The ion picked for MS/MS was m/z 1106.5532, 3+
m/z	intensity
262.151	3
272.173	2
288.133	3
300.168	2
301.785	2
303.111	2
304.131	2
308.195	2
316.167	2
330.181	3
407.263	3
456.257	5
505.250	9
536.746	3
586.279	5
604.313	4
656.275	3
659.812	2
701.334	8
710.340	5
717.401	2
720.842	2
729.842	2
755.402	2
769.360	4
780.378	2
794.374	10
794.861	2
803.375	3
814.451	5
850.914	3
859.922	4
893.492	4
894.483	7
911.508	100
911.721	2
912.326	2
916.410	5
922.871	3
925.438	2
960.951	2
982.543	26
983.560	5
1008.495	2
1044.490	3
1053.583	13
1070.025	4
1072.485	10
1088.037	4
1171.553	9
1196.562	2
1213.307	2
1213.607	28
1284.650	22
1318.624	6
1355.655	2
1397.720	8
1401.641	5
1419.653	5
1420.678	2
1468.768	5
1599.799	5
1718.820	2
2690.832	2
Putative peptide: FGENHAIM(+15.99)GVVFTWIMALAC(+57.02)AAPPLVGWSR
Conf.: confident, 99%
Not ruled out: none found
Monoisotopic mass: 3316.6348 Da
Precursor error: +0.9 ppm
Backbone bonds with an ion: 20 of 29
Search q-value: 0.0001
Taxon: Mus musculus
Order not fixed by the main ion series: F1-A6, M8-V10, G27-W28, S29-R30
Annotated peaks:
- 262.151: y2
- 505.250: y4
- 604.313: y5
- 717.401: y6
- 814.451: y7
- 911.508: y8
- 456.257: y8²⁺
- 982.543: y9
- 1053.583: y10
- 1213.607: y11
- 1284.650: y12
- 1397.720: y13
- 1468.768: y14
- 1599.799: y15
- 656.275: b6
- 769.360: b7
- 1072.485: b10
- 536.746: b10²⁺
- 1171.553: b11
- 586.279: b11²⁺
- 1318.624: b12
- 659.812: b12²⁺
- 1419.653: b13
- 710.340: b13²⁺
- 803.375: b14²⁺
- 1718.820: b15
- 859.922: b15²⁺
- 925.438: b16²⁺
- 960.951: b17²⁺
- 893.492: y8-H2O
- 894.483: y8-NH3
- 1401.641: b13-H2O
- 701.334: b13-H2O²⁺
- 794.374: b14-H2O²⁺
- 794.861: b14-NH3²⁺
- 850.914: b15-H2O²⁺
- 1008.495: b18-H2O²⁺
- 1044.490: b19-NH3²⁺
- 272.173: internal WI-CO
- 288.133: internal TW
- 300.168: internal WI
- 303.111: internal AC(+57.02)A
- 304.131: internal M(+15.99)GV
- 308.195: internal PPL
- 316.167: internal IMA
- 407.263: internal PPLV

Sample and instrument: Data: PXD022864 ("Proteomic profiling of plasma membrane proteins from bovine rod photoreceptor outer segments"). The study covers Bos taurus and Mus musculus. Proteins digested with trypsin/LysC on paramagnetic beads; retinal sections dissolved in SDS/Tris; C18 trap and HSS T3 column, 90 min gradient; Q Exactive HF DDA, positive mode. Recorded for this sample: material: retina serial section; section number: 3. Peptides were produced with trypsin as the protease. Acquisition details: instrument Q Exactive HF, fragmentation HCD.